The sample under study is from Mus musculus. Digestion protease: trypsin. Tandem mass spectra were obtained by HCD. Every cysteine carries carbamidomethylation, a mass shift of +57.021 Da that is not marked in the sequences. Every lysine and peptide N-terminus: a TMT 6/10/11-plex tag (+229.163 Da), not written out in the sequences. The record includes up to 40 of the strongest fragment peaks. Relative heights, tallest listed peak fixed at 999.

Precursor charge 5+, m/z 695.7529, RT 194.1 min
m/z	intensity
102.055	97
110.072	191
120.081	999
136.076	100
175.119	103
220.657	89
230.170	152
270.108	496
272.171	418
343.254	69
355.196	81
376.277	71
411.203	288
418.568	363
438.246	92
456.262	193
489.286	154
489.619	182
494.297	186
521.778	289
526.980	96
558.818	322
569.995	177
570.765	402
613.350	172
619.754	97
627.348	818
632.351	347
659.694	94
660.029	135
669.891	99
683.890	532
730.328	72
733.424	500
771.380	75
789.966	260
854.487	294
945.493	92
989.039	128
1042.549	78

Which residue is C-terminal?
Arginine, written R.

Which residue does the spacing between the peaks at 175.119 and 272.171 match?
The step is 97.052; proline (P) has residue mass 97.053 and matches it.

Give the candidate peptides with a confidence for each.
GIKDDEHIVLEPGDLFPPFS[+79.9663]PPPS[+79.9663]PR
Certainty: 0.99

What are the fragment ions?
- 175.12: y1
- 272.17: y2
- 730.33: y6
- 619.75: y10^2
- 494.30: b5^2
- 558.82: b6^2
- 627.35: b7^2
- 418.57: b7^3
- 683.89: b8^2
- 456.26: b8^3
- 733.42: b9^2
- 489.29: b9^3
- 789.97: b10^2
- 526.98: b10^3
- 854.49: b11^2
- 570.00: b11^3
- 989.04: b14^2
- 659.69: b14^3
- 438.25: y4-H3PO4
- 632.35: y6-H3PO4
- 570.77: y10-H3PO4^2
- 270.11: int(PGD)
- 102.06: imm. E
- 110.07: imm. H
- 120.08: imm. F
- 230.17: tag ion
- 489.62: b9^3+i
- 660.03: b14^3+i

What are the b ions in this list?
b5, b6, b7, b8, b9, b10, b11 and b14.

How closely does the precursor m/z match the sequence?
That is an error of +5.8 ppm, since the calculated m/z is 695.7489.

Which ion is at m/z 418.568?
m/z 418.568: b7^3, the first 7 residues (GIKDDEH), charge 3+.

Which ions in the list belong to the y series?
y1, y2, y6 and y10.